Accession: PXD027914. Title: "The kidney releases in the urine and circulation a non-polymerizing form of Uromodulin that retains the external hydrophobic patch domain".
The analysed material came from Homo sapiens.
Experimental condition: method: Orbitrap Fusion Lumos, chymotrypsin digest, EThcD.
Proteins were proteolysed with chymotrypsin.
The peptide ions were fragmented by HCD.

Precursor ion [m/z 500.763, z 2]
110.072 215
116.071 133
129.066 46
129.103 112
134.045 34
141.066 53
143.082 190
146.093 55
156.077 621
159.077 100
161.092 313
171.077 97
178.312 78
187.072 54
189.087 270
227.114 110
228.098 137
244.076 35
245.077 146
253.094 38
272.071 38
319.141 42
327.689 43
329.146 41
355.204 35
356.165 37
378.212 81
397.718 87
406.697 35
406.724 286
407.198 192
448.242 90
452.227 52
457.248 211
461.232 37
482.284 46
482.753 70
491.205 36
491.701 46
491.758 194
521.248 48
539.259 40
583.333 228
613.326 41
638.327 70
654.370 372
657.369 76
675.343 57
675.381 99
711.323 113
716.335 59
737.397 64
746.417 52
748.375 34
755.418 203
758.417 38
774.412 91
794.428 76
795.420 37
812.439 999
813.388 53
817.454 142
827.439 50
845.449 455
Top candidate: STGTATRVAH 0.99
Modified residues: none; Calculated monoisotopic mass: 999.5098 Da; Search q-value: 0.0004; Protein: Sushi domain-containing protein 2 (SUSD2, Q9UGT4); Protein positions: 700-709; Organism: Homo sapiens; Peptide ends: one end was not made by the enzyme; Stretches of unproven order: none
Fragment matches:
110.072: imm. H
141.066: int TG-H2O
156.077: y1
159.077: int TG
161.092: a2
171.077: b2-H2O
189.087: b2
227.114: y2
228.098: b3-H2O
327.689: y6++
329.146: b4-H2O
378.212: y7++
397.718: y8-H2O++
406.724: y8++
448.242: y9-H2O++
457.248: y9++
482.284: y4
491.758: precursor-H2O++
583.333: y5
654.370: y6
675.343: b7
746.417: a8
755.418: y7
774.412: b8
794.428: y8-H2O
795.420: y8-NH3
812.439: y8
817.454: a9
827.439: b9-H2O
845.449: b9